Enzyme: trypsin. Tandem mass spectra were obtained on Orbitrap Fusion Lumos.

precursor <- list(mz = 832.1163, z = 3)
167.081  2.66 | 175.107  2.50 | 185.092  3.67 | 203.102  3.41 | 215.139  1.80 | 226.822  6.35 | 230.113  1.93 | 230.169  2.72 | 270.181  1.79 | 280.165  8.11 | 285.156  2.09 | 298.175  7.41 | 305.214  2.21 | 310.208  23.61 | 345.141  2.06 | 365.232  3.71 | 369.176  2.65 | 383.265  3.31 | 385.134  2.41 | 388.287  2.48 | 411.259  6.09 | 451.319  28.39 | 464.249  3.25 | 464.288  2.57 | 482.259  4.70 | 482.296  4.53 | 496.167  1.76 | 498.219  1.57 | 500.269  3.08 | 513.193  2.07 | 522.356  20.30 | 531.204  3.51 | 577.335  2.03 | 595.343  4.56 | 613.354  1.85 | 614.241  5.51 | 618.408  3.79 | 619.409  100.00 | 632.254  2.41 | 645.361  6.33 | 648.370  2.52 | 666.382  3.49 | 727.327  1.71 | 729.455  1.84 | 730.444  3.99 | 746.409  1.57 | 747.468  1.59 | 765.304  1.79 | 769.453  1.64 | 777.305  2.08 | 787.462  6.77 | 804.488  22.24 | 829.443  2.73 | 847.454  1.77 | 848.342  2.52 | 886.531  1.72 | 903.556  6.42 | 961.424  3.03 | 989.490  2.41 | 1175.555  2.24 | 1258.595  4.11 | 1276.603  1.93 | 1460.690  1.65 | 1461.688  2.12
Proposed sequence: TTPSIIAYTQDGETLVGQPAK[+304.2071] 0.99
Precursor error: -0.7 ppm | Matched intensity: 79% | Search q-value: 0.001 | Order taken from the database: P3-I5, A7-Y8, T9-L15
Peak assignments: 451.319: y1; 522.356: y2; 619.409: y3; 310.208: y3 2+; 747.468: y4; 804.488: y5; 903.556: y6; 203.102: b2; 500.269: b5; 613.354: b6; 847.454: b8; 729.455: y4-H2O; 730.444: y4-NH3; 787.462: y5-NH3; 886.531: y6-NH3; 185.092: b2-H2O; 369.176: b4-H2O; 482.259: b5-H2O; 595.343: b6-H2O; 666.382: b7-H2O; 829.443: b8-H2O; 1460.690: b14-H2O; 175.107: a2; 215.139: internal TL; 230.113: internal TQ; 270.181: internal LVG; 280.165: internal PSI-H2O; 285.156: internal VGQ; 298.175: internal PSI; 345.141: internal TQD; 411.259: internal PSII; 482.296: internal PSIIA; 645.361: internal PSIIAY; 305.214: cleaved tag; 1461.688: b14-H2O isotope